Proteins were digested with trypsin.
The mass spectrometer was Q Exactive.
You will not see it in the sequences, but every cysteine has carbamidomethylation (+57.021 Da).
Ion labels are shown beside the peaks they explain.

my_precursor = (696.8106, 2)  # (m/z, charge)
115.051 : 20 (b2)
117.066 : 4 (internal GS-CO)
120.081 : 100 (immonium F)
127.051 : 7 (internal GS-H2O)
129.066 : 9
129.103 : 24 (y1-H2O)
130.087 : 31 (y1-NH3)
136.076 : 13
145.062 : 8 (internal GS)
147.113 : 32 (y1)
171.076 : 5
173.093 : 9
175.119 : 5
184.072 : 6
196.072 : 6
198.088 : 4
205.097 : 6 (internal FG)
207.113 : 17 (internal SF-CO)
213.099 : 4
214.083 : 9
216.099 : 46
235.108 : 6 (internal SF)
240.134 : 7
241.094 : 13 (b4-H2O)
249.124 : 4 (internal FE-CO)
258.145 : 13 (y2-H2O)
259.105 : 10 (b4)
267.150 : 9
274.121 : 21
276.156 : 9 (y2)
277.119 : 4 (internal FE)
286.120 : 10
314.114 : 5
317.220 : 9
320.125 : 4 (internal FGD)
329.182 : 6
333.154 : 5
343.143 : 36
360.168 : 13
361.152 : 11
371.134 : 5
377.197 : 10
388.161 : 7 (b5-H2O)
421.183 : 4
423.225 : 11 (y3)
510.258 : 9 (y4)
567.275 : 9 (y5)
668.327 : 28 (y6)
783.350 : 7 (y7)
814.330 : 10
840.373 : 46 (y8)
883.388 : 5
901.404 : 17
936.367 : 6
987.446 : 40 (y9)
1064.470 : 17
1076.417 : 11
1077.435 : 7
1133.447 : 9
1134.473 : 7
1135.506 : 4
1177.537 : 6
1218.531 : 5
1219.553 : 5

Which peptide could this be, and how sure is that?
GGGSFFGDTGSFEK, probability 0.99

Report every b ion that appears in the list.
b2 and b4.

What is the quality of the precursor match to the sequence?
Referenced to the computed m/z of 696.8070, the error is +5.2 ppm.

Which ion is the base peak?
What appears at m/z 120.081 is immonium F, namely the immonium ion of phenylalanine.

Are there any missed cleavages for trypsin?
Missed cleavages: none.